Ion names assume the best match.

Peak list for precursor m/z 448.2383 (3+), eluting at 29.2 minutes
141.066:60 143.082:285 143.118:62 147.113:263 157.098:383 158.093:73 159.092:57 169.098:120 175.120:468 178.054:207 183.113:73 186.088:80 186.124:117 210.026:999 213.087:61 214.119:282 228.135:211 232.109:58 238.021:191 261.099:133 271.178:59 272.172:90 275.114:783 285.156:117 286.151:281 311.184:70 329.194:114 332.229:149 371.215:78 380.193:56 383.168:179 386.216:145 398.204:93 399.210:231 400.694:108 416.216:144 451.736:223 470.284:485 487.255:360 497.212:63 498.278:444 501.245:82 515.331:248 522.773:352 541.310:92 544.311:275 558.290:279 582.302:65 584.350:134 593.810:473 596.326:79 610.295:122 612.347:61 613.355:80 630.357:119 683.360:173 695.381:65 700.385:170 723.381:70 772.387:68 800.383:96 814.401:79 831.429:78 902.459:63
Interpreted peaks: b2 (157.098); y1-NH3 (158.093); y1 (175.120); GGA internal (186.088); AAA internal (214.119); b3 (228.135); y2 (272.172); AAAA internal (285.156); y8²⁺ (416.216); y9²⁺ (451.736); y10²⁺ (487.255); y11²⁺ (522.773); y12²⁺ (558.290); y13²⁺ (593.810); y6-NH3 (596.326); y6 (613.355); y7-NH3 (683.360); y7 (700.385); y8-NH3 (814.401); y8 (831.429); y9 (902.459)
What it could be:
* GVAAAAAMSGGARPR	0.99
Modifications: none
Elemental formula: C54H95N21O17S
Calculated monoisotopic mass: 1341.6936 Da
Precursor mass error: -0.4 ppm
Share of listed intensity explained: 36%
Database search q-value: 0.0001
Neutral mass: 1341.693 Da

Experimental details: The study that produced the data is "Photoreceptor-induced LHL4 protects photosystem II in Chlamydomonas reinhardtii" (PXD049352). The sample comes from Chlamydomonas reinhardtii. enzyme=trypsin. Acquired on Orbitrap Exploris 480.